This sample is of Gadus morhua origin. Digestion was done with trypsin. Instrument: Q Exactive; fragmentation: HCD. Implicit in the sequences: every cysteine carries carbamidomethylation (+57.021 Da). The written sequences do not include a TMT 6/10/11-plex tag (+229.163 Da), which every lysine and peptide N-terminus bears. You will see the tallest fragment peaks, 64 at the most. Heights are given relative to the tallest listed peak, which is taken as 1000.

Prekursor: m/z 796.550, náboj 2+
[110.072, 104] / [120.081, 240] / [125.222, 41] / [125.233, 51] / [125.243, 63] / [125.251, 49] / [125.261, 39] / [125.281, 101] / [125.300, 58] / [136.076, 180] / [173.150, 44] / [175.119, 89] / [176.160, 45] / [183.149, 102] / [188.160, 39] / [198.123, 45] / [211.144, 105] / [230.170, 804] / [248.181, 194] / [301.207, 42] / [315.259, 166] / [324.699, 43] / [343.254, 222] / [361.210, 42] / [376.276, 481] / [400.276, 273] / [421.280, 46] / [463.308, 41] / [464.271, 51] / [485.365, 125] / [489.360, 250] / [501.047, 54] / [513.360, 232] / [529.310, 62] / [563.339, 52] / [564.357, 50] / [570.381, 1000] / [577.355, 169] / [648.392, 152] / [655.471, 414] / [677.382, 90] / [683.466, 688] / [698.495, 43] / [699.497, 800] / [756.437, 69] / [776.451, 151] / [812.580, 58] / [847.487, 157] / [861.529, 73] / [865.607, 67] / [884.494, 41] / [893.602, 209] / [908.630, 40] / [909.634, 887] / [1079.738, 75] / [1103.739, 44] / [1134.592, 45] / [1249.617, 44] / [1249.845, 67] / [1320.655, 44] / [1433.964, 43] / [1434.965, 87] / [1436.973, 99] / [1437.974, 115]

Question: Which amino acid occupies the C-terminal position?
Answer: K, lysine.

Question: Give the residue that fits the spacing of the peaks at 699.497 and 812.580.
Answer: The two peaks differ by 113.083; this matches leucine or isoleucine (L/I), residue mass 113.084.

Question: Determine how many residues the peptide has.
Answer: 11 residues.

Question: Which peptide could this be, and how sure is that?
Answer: {"LGLGIPLPLLK": "almost certain"}

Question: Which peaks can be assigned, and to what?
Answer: 183.149 (int IP-28), 211.144 (int IP), 230.170 (whole tag), 315.259 (a1), 343.254 (b1), 376.276 (y1), 400.276 (b2), 421.280 (int IPLP), 485.365 (a3), 489.360 (y2), 513.360 (b3), 570.381 (b4), 655.471 (a5), 683.466 (b5), 699.497 (y4), 812.580 (y5), 865.607 (a7), 893.602 (b7), 909.634 (y6), 1079.738 (y8), 1103.739 (b9), 1249.845 (y10)

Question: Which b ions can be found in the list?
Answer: b1, b2, b3, b4, b5, b7 and b9.